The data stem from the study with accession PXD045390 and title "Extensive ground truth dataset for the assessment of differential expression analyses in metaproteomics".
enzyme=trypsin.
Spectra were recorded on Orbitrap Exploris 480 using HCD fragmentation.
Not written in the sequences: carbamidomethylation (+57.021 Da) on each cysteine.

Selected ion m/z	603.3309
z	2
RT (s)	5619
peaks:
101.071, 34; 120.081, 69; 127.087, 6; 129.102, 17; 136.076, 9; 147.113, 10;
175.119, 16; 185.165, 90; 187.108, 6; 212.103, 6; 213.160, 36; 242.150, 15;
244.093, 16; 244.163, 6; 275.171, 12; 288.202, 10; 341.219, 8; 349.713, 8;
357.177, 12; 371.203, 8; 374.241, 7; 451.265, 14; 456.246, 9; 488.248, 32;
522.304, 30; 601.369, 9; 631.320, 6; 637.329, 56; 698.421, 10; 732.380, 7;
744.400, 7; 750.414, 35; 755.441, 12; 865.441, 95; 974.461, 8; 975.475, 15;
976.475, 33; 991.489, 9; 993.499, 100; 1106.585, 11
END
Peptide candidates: {"VLQDIDAYLR": "99%"}
Modified residues: none
Molecular formula: C54H88N14O17
Backbone bonds with an ion: 9 of 9
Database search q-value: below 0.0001
Stretches of unproven order: none
Fragment ions: 175.119 is y1 | 288.202 is y2 | 451.265 is y3 | 522.304 is y4 | 637.329 is y5 | 750.414 is y6 | 865.441 is y7 | 993.499 is y8 | 1106.585 is y9 | 213.160 is b2 | 341.219 is b3 | 456.246 is b4 | 976.475 is y8-NH3 | 488.248 is y8-H2O 2+ | 185.165 is a2 | 242.150 is int LQ | 244.093 is int QD | 357.177 is int LQD | 101.071 is Imm-Q | 136.076 is Imm-Y
Probably co-isolated: DVRPYIDDKSVESFGPNLVGAK, 4+, precursor 602.31. Ions: 147.113 is y1 | 275.171 is y3 | 371.203 is b3 | 374.241 is y4 | 601.369 is y6 | 631.320 is b5 | 698.421 is y7 | 744.400 is b6 | 755.441 is y8 | 974.461 is b8